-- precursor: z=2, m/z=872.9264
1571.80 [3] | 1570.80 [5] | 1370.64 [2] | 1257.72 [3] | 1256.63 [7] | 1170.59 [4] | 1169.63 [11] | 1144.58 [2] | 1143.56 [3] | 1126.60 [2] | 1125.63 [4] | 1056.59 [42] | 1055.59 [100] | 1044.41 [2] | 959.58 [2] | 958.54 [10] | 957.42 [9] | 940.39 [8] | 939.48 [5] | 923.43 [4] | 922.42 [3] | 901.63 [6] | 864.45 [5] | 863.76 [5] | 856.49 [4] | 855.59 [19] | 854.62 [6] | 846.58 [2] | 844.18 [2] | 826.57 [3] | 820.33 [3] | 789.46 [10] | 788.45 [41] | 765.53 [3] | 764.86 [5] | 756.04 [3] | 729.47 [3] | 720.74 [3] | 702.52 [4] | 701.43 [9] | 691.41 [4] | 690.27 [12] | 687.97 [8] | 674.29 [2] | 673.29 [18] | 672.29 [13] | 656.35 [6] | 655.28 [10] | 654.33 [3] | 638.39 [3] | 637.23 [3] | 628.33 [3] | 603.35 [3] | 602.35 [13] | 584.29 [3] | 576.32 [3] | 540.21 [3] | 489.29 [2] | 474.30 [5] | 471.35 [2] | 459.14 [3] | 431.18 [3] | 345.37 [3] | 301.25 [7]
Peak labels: [(345.37, "y3"), (474.30, "y4"), (602.35, "y5"), (701.43, "y6"), (788.45, "y7"), (901.63, "y8"), (958.54, "y9"), (1055.59, "y10"), (1169.63, "y11"), (1256.63, "y12"), (1370.64, "y13"), (729.47, "y14(2+)"), (764.86, "y15(2+)"), (489.29, "b5"), (576.32, "b6"), (690.27, "b7"), (957.42, "b10"), (1044.41, "b11"), (1143.56, "b12"), (1570.80, "b16"), (584.29, "y5-H2O"), (672.29, "b7-H2O"), (673.29, "b7-NH3"), (939.48, "b10-H2O"), (940.39, "b10-NH3"), (1125.63, "b12-H2O"), (603.35, "y5+i"), (674.29, "b7-NH3+i"), (691.41, "b7+i"), (702.52, "y6+i"), (789.46, "y7+i"), (959.58, "y9+i"), (1056.59, "y10+i"), (1144.58, "b12+i"), (1170.59, "y11+i"), (1257.72, "y12+i"), (1571.80, "b16+i")]
Top hit: TDASNSNPGLSVQEAVR [confident]
Mods: none
Share of listed intensity explained: 76%
Cleavages seen: 14 of 16

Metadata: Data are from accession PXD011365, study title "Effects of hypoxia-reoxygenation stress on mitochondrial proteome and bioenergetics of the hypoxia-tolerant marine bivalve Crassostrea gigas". Material from Magallana gigas was analysed. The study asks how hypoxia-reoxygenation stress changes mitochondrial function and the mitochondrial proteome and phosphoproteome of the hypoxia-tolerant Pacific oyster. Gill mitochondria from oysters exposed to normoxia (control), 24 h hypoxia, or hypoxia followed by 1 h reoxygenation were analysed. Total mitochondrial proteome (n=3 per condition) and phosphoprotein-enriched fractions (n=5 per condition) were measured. Sample conditions: material: gill mitochondria; extract: phosphoprotein-enriched mitochondrial proteins. The proteins underwent trypsin digestion. Expect fragment mass errors of up to 0.5 m/z.